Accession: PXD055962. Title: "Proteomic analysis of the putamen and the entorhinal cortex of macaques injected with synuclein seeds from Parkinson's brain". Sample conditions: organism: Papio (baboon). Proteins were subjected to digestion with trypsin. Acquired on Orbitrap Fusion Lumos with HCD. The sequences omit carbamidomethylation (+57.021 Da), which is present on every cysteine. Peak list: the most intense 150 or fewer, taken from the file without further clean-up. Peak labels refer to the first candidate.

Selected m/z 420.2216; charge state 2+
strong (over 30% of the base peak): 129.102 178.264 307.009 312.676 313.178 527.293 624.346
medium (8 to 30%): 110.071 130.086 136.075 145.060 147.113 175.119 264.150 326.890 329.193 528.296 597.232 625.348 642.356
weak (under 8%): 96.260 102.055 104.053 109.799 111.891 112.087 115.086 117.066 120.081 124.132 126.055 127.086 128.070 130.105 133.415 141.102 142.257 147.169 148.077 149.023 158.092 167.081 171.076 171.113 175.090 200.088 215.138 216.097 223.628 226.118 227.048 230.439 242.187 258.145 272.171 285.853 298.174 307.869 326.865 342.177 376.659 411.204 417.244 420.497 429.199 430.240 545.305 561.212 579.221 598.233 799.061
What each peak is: 112.09 = Imm-R-NH3, 117.07 = a2, 145.06 = b2, 158.09 = y1-NH3, 175.12 = y1, 216.10 = b3, 226.12 = GAP internal, 264.15 = y5²⁺, 312.68 = y6²⁺, 313.18 = y6²⁺ isotope, 329.19 = y3, 430.24 = y4, 527.29 = y5, 528.30 = y5 isotope, 624.35 = y6, 625.35 = y6 isotope
Call: SGAPPTPGR (99%)
Molecular formula: C35H58N12O12; Bonds covered: 6 of 8; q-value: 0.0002; Protein: Cell death-inducing p53-target protein 1 (CDIP1, A0A096NLF3); Protein positions: 22-30